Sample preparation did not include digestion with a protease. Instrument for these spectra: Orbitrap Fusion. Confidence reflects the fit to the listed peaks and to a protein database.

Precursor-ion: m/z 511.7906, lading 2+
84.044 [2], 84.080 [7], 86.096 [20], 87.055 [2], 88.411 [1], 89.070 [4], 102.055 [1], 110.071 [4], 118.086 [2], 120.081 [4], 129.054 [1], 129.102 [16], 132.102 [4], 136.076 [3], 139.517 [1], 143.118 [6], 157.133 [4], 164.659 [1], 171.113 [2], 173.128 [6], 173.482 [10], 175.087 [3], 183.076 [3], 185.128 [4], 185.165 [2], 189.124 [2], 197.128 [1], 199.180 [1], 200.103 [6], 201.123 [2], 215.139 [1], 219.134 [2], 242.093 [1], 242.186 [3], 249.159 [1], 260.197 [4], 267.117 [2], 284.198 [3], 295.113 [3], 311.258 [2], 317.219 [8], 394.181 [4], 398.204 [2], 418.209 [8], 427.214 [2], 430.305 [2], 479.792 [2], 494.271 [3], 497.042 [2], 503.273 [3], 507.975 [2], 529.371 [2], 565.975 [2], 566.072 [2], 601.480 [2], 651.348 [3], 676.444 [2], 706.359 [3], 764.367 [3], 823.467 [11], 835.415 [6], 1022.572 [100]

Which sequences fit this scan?
AQM(+15.99)FVIKGL (firm, 99%)

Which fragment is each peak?
132.10 [y1 +L] | 189.12 [y2 +G] | 317.22 [y3 +K] | 430.31 [y4 +I] | 529.37 [y5 +V] | 676.44 [y6 +F] | 823.47 [y7 +M(+15.99)] | 200.10 [b2 +AQ] | 706.36 [b6] | 171.11 [y2-H2O] | 183.08 [b2-NH3] | 479.79 [p-CH4SO^2] | 503.27 [p-NH3^2] | 1022.57 [p] | 394.18 [int. M(+15.99)FV] | 84.04 [imm Q-NH3] | 84.08 [imm K-NH3] | 86.10 [imm L/I] | 120.08 [imm F]

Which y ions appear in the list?
y1, y2, y3, y4, y5, y6 and y7.

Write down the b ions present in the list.
b2 and b6.

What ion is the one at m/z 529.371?
Assignment for m/z 529.371: y5, i.e. the last 5 residues (VIKGL), charge 1+.